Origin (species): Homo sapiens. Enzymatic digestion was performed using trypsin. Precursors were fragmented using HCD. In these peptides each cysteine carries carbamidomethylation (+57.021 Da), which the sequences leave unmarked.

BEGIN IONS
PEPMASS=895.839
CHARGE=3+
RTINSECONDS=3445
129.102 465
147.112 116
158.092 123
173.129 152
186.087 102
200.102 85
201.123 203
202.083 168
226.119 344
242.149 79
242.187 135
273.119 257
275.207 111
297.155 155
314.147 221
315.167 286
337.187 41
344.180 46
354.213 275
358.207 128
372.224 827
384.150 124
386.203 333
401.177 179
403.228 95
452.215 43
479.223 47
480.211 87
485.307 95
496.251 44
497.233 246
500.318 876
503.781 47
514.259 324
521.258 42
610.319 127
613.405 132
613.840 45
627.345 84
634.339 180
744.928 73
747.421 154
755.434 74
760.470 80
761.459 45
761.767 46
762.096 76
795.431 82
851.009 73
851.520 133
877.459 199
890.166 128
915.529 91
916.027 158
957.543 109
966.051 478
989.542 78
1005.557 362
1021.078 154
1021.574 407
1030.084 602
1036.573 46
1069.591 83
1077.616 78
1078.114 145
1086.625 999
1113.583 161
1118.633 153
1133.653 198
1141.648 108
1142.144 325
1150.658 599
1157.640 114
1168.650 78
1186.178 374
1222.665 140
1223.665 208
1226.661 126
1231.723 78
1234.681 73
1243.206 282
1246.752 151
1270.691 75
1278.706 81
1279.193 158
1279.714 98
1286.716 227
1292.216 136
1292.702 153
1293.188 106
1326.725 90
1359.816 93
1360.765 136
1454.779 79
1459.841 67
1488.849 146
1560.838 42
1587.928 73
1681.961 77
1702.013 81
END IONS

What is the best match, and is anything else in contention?
ISNAQLQTELVEILKNMFLPQKK 99%

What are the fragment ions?
- 1086.63: y_18^2
- 500.32: y_4
- 372.22: y_6-NH3^2
- 1030.08: y_17^2
- 1150.66: y_19^2
- 966.05: y_16^2
- 129.10: y_1-H2O
- 1021.57: y_17-NH3^2
- 1186.18: y_20^2
- 1005.56: y_8
- 226.12: internal PQ
- 386.20: b_4
- 514.26: b_5
- 315.17: b_3
- 1243.21: y_21^2
- 354.21: internal PQK
- 273.12: internal SNA
- 497.23: b_5-NH3
- 1286.72: y_22^2
- 314.15: internal NAQ
- 201.12: b_2
- 1133.65: y_9
- 401.18: internal SNAQ
- 202.08: internal SN
- 916.03: y_15^2 isotope
- 297.16: b_3-H2O
- 1021.08: y_17-H2O^2
- 173.13: a_2
- 1246.75: y_10
- 1488.85: y_12
- 1078.11: y_18-NH3^2
- 242.19: internal LK
- 613.41: y_5
- 358.21: a_4
- 890.17: p-NH3^3
- 610.32: b_6-NH3
- 158.09: internal NA-CO
- 147.11: y_1
- 275.21: y_2
- 957.54: y_16-NH3^2
- 1141.65: y_19-H2O^2
- 186.09: internal NA
- 1359.82: y_11
- 915.53: y_15^2
- 200.10: internal AQ
- 627.35: b_6
- 760.47: y_6
- 242.15: y_4-NH3^2
- 1077.62: y_18-H2O^2
- 851.01: y_14^2
- 744.93: y_12^2
- 1587.93: y_13
- 1234.68: y_21-NH3^2
- 344.18: internal TEL
- 496.25: b_5-H2O

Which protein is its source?
Cullin-5 (CUL5, Q93034), residues 729 to 751.

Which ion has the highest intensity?
The identity of the m/z 1086.625 peak is y_18^2: the last 18 residues (LQTELVEILKNMFLPQKK), charge 2+.